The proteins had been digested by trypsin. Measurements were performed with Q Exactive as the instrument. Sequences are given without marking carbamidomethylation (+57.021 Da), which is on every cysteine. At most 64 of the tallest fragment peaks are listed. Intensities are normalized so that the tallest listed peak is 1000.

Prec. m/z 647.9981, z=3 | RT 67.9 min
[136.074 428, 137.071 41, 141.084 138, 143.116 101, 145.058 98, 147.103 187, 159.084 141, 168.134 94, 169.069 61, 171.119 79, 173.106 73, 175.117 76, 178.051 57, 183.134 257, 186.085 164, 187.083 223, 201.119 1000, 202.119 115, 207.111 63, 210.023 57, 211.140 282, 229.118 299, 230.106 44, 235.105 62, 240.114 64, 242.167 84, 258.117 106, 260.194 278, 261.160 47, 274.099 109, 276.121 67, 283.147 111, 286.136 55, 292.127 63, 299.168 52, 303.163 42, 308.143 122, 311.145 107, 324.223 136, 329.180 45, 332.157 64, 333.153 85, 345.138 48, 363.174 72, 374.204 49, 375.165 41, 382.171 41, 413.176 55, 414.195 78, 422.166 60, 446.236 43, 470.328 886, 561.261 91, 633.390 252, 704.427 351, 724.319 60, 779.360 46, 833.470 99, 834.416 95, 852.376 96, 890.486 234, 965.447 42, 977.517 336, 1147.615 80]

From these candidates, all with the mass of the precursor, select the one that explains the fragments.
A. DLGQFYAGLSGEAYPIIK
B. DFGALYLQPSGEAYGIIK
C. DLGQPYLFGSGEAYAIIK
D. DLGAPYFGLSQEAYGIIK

Answer: A

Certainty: confident, 99%
Fragment ions:
260.194	y2+
470.328	y4+
633.390	y5+
704.427	y6+
833.470	y7+
890.486	y8+
977.517	y9+
1147.615	y11+
229.118	b2+
286.136	b3+
414.195	b4+
561.261	b5+
724.319	b6+
852.376	b8+
965.447	b9+
201.119	a2+
145.058	internal SG
186.085	internal GQ
207.111	internal YA-CO
211.140	internal PI
235.105	internal YA
274.099	internal SGE
292.127	internal YAG
299.168	internal LGQ
324.223	internal PII
329.180	internal AGLS
332.157	internal AYP
333.153	internal GQF
345.138	internal SGEA
374.204	internal YPI
382.171	internal FYA
446.236	internal LGQF
136.074	Imm-Y